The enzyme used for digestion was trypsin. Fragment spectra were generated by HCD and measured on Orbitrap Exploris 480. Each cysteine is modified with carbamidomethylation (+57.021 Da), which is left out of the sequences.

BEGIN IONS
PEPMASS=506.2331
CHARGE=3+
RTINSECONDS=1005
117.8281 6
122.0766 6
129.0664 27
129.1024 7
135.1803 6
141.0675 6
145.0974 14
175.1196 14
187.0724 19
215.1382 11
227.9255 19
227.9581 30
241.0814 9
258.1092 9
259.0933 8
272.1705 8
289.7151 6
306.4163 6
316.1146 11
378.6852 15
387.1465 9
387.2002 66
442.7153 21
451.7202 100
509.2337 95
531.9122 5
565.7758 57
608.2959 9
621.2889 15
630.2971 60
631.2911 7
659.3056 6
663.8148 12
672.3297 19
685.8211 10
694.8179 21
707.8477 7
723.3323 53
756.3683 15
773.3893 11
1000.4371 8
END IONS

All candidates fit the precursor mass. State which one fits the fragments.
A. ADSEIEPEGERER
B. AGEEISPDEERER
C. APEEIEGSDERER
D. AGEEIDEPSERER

Final answer: D, AGEEIDEPSERER.

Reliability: almost certain
Ion assignments: 175.1196 = y1+ | 773.3893 = y6+ | 387.2002 = y6++ | 451.7202 = y7++ | 509.2337 = y8++ | 565.7758 = y9++ | 630.2971 = y10++ | 694.8179 = y11++ | 723.3323 = y12++ | 129.0664 = b2+ | 258.1092 = b3+ | 387.1465 = b4+ | 659.3056 = y5-NH3+ | 756.3683 = y6-NH3+ | 378.6852 = y6-NH3++ | 442.7153 = y7-H2O++ | 1000.4371 = y8-NH3+ | 621.2889 = y10-H2O++ | 685.8211 = y11-H2O++ | 187.0724 = internal GE | 241.0814 = internal EE-H2O | 259.0933 = internal EE | 316.1146 = internal GEE